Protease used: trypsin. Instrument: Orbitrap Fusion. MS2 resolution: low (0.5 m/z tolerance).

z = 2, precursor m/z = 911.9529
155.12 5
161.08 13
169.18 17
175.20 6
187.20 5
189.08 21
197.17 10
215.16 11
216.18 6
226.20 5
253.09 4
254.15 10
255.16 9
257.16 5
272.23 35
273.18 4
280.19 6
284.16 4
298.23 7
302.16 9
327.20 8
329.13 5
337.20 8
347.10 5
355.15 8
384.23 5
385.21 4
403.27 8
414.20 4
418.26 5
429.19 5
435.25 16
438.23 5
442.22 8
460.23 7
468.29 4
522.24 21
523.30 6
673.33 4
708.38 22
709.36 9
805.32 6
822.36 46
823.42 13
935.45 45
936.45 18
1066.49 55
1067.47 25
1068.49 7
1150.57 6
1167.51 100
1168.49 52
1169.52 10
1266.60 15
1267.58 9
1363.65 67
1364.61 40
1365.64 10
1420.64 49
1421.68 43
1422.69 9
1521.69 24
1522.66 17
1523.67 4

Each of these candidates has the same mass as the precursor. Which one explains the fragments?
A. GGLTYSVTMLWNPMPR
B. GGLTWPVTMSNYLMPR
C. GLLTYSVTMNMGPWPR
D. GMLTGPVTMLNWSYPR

D (GMLTGPVTMLNWSYPR). How many b and y ions does each candidate match? 5 for A, 5 for B, 5 for C and 17 for D.

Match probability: 0.99
Matched peaks:
* 161.08 = a2
* 175.20 = y1
* 189.08 = b2
* 254.15 = y2-H2O
* 272.23 = y2
* 284.16 = b3-H2O
* 302.16 = b3
* 403.27 = b4
* 418.26 = y3-NH3
* 435.25 = y3
* 442.22 = b5-H2O
* 460.23 = b5
* 522.24 = y4
* 523.30 = y4+i
* 673.33 = y11-H2O^2
* 708.38 = y5
* 709.36 = y5+i
* 805.32 = y6-NH3
* 822.36 = y6
* 823.42 = y6+i
* 935.45 = y7
* 936.45 = y7+i
* 1066.49 = y8
* 1067.47 = y8+i
* 1150.57 = y9-NH3
* 1167.51 = y9
* 1168.49 = y9+i
* 1266.60 = y10
* 1267.58 = y10+i
* 1363.65 = y11
* 1364.61 = y11+i
* 1420.64 = y12
* 1421.68 = y12+i
* 1521.69 = y13
* 1522.66 = y13+i